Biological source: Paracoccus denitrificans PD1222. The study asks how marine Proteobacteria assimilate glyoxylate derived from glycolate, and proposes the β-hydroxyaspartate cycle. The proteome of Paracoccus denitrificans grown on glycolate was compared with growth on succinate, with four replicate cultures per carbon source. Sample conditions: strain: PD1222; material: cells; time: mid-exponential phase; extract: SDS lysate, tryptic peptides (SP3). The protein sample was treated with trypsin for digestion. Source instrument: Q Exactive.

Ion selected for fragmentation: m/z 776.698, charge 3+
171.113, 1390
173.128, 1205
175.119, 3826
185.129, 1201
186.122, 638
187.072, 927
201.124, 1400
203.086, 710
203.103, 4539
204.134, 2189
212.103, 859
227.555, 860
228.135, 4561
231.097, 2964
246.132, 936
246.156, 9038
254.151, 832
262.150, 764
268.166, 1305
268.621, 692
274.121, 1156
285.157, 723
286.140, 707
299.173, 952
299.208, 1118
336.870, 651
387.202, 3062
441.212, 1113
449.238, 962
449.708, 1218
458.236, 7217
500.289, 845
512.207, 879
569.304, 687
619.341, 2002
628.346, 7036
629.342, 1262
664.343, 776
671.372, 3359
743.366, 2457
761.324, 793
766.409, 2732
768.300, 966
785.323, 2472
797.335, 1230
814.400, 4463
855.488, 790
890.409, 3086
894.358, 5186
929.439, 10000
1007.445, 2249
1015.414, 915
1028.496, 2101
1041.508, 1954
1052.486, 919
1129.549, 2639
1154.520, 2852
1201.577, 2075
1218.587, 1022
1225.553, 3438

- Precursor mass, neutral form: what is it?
  2327.072 Da, i.e. (m/z − 1.00728) × 3.

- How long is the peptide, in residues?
  Residues: 23.

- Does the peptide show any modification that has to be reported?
  No reportable modification.

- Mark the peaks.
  {"y(1) +R": 175.12, "y(2) +A": 246.16, "y(4) +PD": 458.24, "y(6) +GL": 628.35, "y(7) +D": 743.37, "y(8) +A": 814.40, "y(9) +D": 929.44, "y(10) +V": 1028.50, "y(11) +T": 1129.55, "b(2) +TE": 231.10, "b(10)": 1015.41, "y(4)-NH3": 441.21, "a(2)": 203.10, "internal-GL": 171.11, "internal-TV-CO": 173.13, "internal-AL": 185.13, "internal-DA": 187.07, "internal-TV": 201.12, "internal-AM": 203.09, "internal-PN": 212.10, "internal-GLP": 268.17, "internal-AMA": 274.12, "internal-VDA": 286.14, "internal-PNDAN": 512.21}

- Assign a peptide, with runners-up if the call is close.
  * TEPNDANAMALATVDADGLPDAR (high)

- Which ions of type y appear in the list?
  y1, y2, y4, y6, y7, y8, y9, y10 and y11.